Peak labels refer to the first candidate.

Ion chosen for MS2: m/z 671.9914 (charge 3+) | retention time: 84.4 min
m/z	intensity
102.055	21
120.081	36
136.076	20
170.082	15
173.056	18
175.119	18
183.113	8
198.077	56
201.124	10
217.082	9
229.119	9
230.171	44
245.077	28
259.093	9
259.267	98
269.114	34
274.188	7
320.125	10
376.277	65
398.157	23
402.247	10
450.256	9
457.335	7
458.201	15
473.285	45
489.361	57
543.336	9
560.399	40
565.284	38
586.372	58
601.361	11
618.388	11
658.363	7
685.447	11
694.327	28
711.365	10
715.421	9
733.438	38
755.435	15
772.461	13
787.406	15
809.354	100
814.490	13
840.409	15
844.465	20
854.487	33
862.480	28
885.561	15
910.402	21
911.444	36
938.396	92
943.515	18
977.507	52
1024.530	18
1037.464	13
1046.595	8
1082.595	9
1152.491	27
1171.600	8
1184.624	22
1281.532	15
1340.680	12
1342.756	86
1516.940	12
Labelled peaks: y1 +R (175.119); y2 +V (274.188); y3 +Q (402.247); y4 +A (473.285); y5 +L (586.372); y6 +F (733.438); y7 +E (862.480); y8 +N[Deamidated] (977.507); b2 +[TMT6plex]-GY (450.256); b3 +D (565.284); b4 +E (694.327); b5 +D (809.354); b6 +E (938.396); b7 +V (1037.464); b8 +N[Deamidated] (1152.491); b9 +E (1281.532); y7-H2O (844.465); a6 (910.402); imm(E) (102.055); imm(F) (120.081); imm(Y) (136.076); cleaved tag (230.171)
Top hit: [TMT6plex]-GYDEDEVN[Deamidated]EFLAQVR (99%)
Elemental formula: C85[13C]4H133N20[15N]O32
Monoisotopic mass: 2012.9530 Da
Precursor mass error: -0.3 ppm
Share of listed intensity explained: 44%
Backbone bonds with an ion: 13 of 14
From protein: Septum site-determining protein DivIVA (divIVA, P71021)
Measured neutral mass: 2012.952 Da
Order not fixed by the main ion series: G1-Y2

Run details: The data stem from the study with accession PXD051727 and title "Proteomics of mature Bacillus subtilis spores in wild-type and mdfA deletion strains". The sample comes from Bacillus subtilis PY79. Sample details: strain: PY79; material: mature spores; extract: high pH reversed-phase peptide fraction; fraction: 1. Digestion was done with trypsin. Acquisition was done on Orbitrap Fusion.